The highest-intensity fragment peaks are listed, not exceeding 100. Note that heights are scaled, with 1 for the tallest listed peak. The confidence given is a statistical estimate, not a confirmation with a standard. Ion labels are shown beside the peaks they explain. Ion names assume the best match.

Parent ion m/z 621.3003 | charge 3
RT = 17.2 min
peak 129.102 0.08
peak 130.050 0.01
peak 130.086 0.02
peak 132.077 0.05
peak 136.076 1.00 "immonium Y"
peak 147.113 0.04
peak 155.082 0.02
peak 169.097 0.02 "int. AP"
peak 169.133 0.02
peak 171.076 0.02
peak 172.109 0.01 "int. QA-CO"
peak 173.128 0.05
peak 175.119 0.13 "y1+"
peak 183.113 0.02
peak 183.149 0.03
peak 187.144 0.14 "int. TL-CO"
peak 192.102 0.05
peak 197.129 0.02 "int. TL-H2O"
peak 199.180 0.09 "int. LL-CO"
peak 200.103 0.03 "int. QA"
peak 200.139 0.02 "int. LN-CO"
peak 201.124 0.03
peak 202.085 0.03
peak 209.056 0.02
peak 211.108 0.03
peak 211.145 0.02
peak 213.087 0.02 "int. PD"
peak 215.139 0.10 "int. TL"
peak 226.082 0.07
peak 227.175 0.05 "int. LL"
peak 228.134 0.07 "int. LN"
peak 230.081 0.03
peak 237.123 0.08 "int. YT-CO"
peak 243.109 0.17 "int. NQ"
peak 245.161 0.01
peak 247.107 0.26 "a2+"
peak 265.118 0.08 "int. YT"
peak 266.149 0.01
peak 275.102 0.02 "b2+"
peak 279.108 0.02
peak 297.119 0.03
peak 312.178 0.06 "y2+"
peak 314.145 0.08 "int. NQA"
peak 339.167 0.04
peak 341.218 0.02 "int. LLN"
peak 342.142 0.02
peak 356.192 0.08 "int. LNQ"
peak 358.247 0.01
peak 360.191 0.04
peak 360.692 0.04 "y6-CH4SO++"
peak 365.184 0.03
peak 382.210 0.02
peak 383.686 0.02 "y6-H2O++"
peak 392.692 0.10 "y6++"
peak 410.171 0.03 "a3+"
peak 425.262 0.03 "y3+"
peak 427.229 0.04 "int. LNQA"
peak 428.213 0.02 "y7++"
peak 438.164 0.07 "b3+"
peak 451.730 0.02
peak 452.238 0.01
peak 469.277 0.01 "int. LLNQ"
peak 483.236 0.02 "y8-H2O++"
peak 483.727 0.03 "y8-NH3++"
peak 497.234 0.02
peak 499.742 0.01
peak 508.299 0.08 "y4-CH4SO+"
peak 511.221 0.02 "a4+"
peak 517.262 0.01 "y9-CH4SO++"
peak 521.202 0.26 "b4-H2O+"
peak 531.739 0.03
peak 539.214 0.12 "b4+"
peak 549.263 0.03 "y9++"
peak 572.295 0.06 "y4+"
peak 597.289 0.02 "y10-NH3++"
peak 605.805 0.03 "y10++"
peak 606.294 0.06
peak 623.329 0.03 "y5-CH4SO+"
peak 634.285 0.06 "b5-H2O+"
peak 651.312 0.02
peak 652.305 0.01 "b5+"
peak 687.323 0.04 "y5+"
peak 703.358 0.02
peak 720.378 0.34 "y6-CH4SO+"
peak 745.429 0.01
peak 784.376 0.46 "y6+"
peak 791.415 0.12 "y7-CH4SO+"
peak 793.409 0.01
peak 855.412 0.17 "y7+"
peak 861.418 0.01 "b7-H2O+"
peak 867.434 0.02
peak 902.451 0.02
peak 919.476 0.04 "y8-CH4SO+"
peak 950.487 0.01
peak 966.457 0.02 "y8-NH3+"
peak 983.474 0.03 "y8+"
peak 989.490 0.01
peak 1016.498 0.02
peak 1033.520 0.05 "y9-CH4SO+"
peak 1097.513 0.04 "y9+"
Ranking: {"(pyro)-QYYTLLNQAPDM(ox)LHR": "very high"}
Elemental formula: C83H124N22O25S | Calculated mass: 1860.8829 Da | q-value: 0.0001 | Species: Homo sapiens | Measured neutral mass: 1860.879 Da

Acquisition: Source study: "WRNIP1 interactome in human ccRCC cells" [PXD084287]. The origin of the sample is Homo sapiens. The proteins had been digested by trypsin. Instrument: Q Exactive HF (fragmentation by HCD).